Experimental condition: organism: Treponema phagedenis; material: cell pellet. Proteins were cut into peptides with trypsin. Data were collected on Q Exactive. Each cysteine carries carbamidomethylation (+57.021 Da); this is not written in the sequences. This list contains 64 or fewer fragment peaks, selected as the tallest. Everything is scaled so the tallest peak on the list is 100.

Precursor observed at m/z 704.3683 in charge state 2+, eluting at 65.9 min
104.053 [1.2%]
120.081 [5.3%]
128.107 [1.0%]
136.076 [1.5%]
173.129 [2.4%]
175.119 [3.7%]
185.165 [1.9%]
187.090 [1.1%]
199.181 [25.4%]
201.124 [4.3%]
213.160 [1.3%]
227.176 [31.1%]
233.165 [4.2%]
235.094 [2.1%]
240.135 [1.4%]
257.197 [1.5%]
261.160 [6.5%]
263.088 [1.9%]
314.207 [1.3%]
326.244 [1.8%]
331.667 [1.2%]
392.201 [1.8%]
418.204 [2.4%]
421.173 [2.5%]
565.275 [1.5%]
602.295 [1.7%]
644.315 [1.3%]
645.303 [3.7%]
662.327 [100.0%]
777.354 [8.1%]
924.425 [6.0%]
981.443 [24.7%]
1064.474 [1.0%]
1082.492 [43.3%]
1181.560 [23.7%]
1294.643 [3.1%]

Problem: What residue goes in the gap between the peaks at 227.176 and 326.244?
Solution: Delta = 99.068; match: valine (V) (residue mass 99.068).

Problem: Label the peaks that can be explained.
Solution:
120.081 imm. F
173.129 VT-CO internal
175.119 y1
185.165 LV-CO internal
199.181 a2
201.124 VT internal
213.160 LV internal
227.176 b2
314.207 LVT internal
326.244 b3
331.667 y6 2+
418.204 y4
421.173 TGFD internal
565.275 y5
644.315 y6-H2O
645.303 y6-NH3
662.327 y6
777.354 y7
924.425 y8
981.443 y9
1064.474 y10-H2O
1082.492 y10
1181.560 y11
1294.643 y12

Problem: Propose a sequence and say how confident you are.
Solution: ILVTGFDPFGGER
Conf.: 0.99

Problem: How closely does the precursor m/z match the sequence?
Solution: The deviation from the calculated m/z of 704.3670 is +1.9 ppm.